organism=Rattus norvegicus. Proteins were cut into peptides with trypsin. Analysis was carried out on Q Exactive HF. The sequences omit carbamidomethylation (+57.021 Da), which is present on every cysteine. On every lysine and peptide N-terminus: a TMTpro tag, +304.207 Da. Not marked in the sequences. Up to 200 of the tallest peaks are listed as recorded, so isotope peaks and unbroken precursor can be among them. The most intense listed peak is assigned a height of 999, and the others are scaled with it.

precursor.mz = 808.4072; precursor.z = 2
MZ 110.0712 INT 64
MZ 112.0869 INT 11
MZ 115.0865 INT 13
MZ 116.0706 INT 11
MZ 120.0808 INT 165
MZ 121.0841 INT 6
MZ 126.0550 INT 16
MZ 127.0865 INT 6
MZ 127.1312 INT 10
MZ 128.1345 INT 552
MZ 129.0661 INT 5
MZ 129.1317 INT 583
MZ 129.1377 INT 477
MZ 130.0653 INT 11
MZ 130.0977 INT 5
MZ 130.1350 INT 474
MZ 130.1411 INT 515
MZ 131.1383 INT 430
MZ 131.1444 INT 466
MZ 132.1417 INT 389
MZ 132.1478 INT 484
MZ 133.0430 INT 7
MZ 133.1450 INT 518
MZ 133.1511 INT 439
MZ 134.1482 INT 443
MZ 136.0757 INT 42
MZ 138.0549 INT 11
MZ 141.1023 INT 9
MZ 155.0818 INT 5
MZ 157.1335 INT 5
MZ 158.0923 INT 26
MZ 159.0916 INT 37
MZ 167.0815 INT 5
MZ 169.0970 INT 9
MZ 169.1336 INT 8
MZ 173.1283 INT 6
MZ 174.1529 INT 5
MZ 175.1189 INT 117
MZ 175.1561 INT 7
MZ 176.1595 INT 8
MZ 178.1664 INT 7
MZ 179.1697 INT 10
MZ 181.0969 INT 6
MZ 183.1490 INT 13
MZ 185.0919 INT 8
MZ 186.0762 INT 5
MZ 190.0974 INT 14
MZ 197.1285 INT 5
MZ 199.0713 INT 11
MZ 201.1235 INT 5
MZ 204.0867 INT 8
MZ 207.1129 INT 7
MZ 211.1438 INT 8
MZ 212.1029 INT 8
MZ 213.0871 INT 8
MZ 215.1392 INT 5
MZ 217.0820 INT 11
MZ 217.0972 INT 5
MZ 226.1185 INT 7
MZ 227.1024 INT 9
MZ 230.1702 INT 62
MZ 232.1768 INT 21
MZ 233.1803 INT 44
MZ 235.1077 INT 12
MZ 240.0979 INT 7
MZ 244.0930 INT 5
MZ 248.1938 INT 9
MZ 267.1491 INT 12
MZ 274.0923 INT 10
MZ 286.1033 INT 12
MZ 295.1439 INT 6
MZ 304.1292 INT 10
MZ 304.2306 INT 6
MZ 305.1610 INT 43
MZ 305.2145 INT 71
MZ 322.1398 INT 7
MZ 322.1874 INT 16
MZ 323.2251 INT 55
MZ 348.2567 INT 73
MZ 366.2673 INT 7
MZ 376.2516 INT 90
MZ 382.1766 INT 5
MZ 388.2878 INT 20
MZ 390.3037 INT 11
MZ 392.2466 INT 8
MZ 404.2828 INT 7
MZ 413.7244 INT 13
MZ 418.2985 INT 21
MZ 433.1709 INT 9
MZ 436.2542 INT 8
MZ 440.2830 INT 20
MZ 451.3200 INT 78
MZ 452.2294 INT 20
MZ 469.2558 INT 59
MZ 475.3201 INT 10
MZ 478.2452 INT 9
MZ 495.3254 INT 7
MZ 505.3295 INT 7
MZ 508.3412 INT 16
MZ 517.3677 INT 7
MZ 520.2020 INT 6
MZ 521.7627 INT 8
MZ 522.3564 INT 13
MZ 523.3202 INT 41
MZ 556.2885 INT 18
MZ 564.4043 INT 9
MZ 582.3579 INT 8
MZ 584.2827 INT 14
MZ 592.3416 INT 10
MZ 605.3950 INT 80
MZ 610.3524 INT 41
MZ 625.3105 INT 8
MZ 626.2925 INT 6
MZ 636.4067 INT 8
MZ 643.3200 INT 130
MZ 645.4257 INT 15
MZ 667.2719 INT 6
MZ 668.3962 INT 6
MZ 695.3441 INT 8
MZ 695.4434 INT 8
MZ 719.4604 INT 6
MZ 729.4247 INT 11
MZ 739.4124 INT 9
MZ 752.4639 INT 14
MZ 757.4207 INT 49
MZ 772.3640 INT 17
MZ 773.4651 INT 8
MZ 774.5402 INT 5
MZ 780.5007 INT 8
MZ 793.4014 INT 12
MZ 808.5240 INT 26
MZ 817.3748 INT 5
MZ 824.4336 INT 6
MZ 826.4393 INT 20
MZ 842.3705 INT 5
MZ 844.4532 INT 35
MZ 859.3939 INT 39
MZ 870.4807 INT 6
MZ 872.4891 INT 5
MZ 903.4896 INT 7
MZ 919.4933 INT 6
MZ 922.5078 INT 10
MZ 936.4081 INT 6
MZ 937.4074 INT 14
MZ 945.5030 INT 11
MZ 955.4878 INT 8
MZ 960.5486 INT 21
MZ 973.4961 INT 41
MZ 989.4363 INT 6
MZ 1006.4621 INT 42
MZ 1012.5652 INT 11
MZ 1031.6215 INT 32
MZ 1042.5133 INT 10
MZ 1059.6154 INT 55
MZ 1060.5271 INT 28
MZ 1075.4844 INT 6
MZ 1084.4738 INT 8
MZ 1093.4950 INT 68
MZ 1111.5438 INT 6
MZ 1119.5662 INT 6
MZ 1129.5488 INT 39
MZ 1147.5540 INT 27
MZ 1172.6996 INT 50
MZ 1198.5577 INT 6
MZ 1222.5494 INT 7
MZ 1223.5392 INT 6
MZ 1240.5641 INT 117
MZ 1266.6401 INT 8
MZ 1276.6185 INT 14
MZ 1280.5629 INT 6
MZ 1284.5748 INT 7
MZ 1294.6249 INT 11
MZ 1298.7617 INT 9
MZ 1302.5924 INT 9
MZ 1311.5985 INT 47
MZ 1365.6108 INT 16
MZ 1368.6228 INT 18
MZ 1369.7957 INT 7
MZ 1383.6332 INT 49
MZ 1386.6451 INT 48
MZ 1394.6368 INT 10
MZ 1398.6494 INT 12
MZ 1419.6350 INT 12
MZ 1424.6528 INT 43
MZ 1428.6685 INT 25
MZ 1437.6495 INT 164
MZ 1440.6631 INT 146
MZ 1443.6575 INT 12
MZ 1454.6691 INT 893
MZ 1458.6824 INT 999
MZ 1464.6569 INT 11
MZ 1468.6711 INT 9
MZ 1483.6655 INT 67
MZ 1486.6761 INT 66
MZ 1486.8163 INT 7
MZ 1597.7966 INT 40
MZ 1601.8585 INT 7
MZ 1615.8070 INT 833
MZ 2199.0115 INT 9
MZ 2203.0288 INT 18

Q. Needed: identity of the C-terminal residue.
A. Arginine, written R.

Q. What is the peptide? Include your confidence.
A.
* AFSFSESSFFR, high

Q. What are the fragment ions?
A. 112.0869 = imm. R-NH3, 120.0808 = imm. F, 121.0841 = imm. F+i, 127.1312 = tag reporter, 128.1345 = tag reporter, 129.1317 = tag reporter, 129.1377 = tag reporter, 130.1350 = tag reporter, 130.1411 = tag reporter, 131.1383 = tag reporter, 131.1444 = tag reporter, 132.1417 = tag reporter, 132.1478 = tag reporter, 133.1450 = tag reporter, 133.1511 = tag reporter, 134.1482 = tag reporter, 158.0923 = y1-NH3, 175.1189 = y1, 304.1292 = internal-SFS-H2O, 305.1610 = y2-NH3, 305.2145 = whole tag, 322.1398 = internal-SFS, 322.1874 = y2, 348.2567 = a1, 376.2516 = b1, 382.1766 = internal-FSF, 452.2294 = y3-NH3, 469.2558 = y3, 495.3254 = a2, 523.3202 = b2, 556.2885 = y4, 582.3579 = a3, 592.3416 = b3-H2O, 610.3524 = b3, 625.3105 = y5-H2O, 626.2925 = y5-NH3, 643.3200 = y5, 729.4247 = a4, 739.4124 = b4-H2O, 757.4207 = b4, 772.3640 = y6, 826.4393 = b5-H2O, 842.3705 = y7-NH3, 844.4532 = b5, 859.3939 = y7, 945.5030 = a6, 955.4878 = b6-H2O, 973.4961 = b6, 989.4363 = y8-NH3, 1006.4621 = y8, 1042.5133 = b7-H2O, 1060.5271 = b7, 1075.4844 = y9-H2O, 1093.4950 = y9, 1119.5662 = a8, 1129.5488 = b8-H2O, 1147.5540 = b8, 1222.5494 = y10-H2O, 1240.5641 = y10, 1266.6401 = a9, 1276.6185 = b9-H2O, 1294.6249 = b9, 1615.8070 = parent

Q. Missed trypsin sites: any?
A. Missed sites: 0.

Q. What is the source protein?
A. Synapsin-2 (Syn2, Q63537), residues 550 to 560.

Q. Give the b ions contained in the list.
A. b1, b2, b3, b4, b5, b6, b7, b8 and b9.